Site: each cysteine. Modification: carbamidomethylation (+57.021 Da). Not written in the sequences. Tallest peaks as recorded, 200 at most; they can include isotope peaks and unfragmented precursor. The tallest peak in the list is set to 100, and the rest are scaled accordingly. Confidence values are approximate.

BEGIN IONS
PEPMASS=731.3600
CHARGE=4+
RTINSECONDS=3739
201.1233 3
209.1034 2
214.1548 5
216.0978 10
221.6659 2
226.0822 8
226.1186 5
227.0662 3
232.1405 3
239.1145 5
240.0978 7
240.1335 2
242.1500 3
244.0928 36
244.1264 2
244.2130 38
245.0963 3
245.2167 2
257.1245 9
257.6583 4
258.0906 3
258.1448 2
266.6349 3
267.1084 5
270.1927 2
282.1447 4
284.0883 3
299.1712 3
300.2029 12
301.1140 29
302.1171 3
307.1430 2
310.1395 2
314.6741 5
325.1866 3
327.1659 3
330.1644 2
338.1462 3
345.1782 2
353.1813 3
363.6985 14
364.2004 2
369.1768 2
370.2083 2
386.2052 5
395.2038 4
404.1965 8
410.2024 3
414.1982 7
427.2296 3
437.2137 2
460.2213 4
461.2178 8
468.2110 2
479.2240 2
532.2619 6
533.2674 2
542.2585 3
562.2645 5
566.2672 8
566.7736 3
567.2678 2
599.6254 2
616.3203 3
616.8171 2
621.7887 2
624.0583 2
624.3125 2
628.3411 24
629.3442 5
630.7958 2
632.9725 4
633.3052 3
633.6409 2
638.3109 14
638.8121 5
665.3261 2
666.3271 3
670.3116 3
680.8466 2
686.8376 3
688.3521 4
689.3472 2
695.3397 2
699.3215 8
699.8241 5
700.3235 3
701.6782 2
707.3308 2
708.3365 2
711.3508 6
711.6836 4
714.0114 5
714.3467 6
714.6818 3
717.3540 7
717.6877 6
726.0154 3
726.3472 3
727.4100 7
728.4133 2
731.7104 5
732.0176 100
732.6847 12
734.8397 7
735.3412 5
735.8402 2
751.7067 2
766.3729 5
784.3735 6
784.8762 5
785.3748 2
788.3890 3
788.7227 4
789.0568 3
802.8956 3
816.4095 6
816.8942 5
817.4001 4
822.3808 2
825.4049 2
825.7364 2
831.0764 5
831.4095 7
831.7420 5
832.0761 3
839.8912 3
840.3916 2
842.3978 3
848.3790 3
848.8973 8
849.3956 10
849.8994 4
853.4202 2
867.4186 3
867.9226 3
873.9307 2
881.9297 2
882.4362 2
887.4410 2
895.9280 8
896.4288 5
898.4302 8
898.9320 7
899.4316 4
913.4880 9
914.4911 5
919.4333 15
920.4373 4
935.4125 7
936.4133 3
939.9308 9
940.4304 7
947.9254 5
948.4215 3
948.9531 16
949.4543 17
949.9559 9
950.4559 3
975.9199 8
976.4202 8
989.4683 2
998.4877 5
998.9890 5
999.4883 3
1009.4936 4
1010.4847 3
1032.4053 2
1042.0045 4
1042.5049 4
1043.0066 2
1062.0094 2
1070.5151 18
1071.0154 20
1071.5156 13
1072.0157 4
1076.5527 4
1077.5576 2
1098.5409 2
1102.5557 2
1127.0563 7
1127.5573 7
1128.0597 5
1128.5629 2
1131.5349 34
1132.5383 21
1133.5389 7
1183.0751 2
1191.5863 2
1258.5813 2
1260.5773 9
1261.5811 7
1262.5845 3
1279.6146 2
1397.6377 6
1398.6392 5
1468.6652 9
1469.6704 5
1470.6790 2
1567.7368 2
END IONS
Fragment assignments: 244.09 -> b2, 1131.53 -> y10, 301.11 -> b3, 1132.54 -> y10 M+1, 1071.02 -> y20^2 M+1, 1070.52 -> y20^2, 949.45 -> y17^2 M+1, 948.95 -> y17^2, 1071.52 -> y20^2 M+2, 216.10 -> a2, 849.40 -> y15^2 M+1, 949.96 -> y17^2 M+2, 1260.58 -> y11, 257.12 -> internal QQ, 1468.67 -> y13, 566.27 -> y10^2, 848.90 -> y15^2, 898.43 -> y16^2, 226.08 -> b2-H2O, 699.32 -> y12^2, 898.93 -> y16^2 M+1, 1127.56 -> y21^2 M+1, 935.41 -> y8, 1261.58 -> y11 M+1, 734.84 -> y13^2, 1133.54 -> y10 M+2, 414.20 -> b4, 1127.06 -> y21^2, 1397.64 -> y12, 532.26 -> y4, 714.35 -> y20^3 M+1, 784.37 -> y14^2, 214.15 -> internal IQ-CO, 1128.06 -> y21^2 M+2, 998.99 -> y18^2 M+1, 226.12 -> internal GSV-H2O, 1469.67 -> y13 M+1, 699.82 -> y12^2 M+1, 267.11 -> internal HE, 1398.64 -> y12 M+1, 998.49 -> y18^2, 239.11 -> internal HE-CO, 784.88 -> y14^2 M+1, 735.34 -> y13^2 M+1, 386.21 -> a4, 714.01 -> y20^3, 766.37 -> b7-NH3, 395.20 -> y3, 1042.00 -> y19^2, 1072.02 -> y20^2 M+3, 899.43 -> y16^2 M+2, 632.97 -> y17^3, 1009.49 -> b10-NH3, 849.90 -> y15^2 M+2, 688.35 -> y6, 1042.50 -> y19^2 M+1, 299.17 -> internal GIQ, 266.63 -> y4^2, 201.12 -> internal VT, 936.41 -> y8 M+1, 670.31 -> b6, 338.15 -> internal AHE, 242.15 -> internal IQ, 714.68 -> y20^3 M+2, 232.14 -> y2, 566.77 -> y10^2 M+1, 848.38 -> y7, 700.32 -> y12^2 M+2, 227.07 -> b2-NH3, 245.10 -> b2 M+1, 302.12 -> b3 M+1, 1262.58 -> y11 M+2, 999.49 -> y18^2 M+2, 633.31 -> y17^3 M+1, 839.89 -> y15-H2O^2, 427.23 -> internal GIQQ, 950.46 -> y17^2 M+3, 542.26 -> b5, 284.09 -> b3-NH3, 840.39 -> y15-H2O^2 M+1, 370.21 -> internal IQQ, 735.84 -> y13^2 M+2, 437.21 -> internal EVAH, 345.18 -> internal GSVT, 240.13 -> internal IGS-H2O, 533.27 -> y4 M+1, 633.64 -> y17^3 M+2, 330.16 -> internal TVE, 621.79 -> y11-H2O^2, 209.10 -> internal AH, 1062.01 -> y20-NH3^2, 1043.01 -> y19^2 M+2, 244.13 -> internal GSV, 1470.68 -> y13 M+2, 785.37 -> y14^2 M+2, 630.80 -> y11^2, 1567.74 -> y14, 258.14 -> internal IGS, 751.71 -> y21^3, 468.21 -> y8^2, 887.44 -> b17-H2O^2, 1128.56 -> y21^2 M+3
Peptide matches:
1) NEGIQQIGSVTVEVAHEPVSCGVHYGR - 99%
Mods: only the fixed ones | Share of listed intensity explained: 52% | Backbone bonds with an ion: 22 of 26 | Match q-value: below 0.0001 | Protein match: Glycosyltransferase, putative (EHI_085980, C4M353) | Location: 947-973 | Observed mass: 2921.411 Da | Order not shown by the fragments: N1-E2, P18-V19, G22-V23, G26-R27

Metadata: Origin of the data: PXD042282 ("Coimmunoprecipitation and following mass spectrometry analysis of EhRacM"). Sample species: Entamoeba histolytica HM-1:IMSS. Sample details: strain: HM-1:IMSS; material: trophozoites; genotype: empty vector (pEhEx-HA mock); treatment: DSP crosslinking; medium: BIS medium; extract: anti-HA co-immunoprecipitation eluate. Digestion enzyme: trypsin. Acquisition was done on Orbitrap Fusion Lumos.